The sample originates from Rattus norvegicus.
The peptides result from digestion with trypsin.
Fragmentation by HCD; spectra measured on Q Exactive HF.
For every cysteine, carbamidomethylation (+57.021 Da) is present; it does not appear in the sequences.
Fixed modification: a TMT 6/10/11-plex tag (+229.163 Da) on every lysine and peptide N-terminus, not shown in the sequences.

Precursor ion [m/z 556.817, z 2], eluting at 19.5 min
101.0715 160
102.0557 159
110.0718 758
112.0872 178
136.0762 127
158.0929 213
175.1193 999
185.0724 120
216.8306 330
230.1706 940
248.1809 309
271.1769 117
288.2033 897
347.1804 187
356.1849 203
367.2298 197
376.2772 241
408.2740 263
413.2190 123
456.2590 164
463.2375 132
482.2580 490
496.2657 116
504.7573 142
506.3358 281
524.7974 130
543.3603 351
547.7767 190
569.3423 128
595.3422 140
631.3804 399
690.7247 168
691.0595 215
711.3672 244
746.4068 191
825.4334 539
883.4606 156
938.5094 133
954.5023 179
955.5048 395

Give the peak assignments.
y1 +R (175.1193); y2 +L (288.2033); y5 +LTE (631.3804); y6 +D (746.4068); b1 +H (367.2298); b2 +D (482.2580); b3 +L (595.3422); b5 +TE (825.4334); b5++ (413.2190); b6 +L (938.5094); y1-NH3 (158.0929); y2-NH3 (271.1769); imm(E) (102.0557); imm(H) (110.0718); imm(R-NH3) (112.0872); intact tag (230.1706)

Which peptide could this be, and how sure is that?
- HDLTELR | good

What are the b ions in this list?
b1, b2, b3, b5 and b6.

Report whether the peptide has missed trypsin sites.
No.

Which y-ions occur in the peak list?
y1, y2, y5 and y6.

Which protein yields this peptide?
UDP-glucose glycoprotein glucosyltransferase 2 (ENSRNOG00000063112, A0A8I6AAP2), residues 1345 to 1351; it is shared, with other genes numbering 4.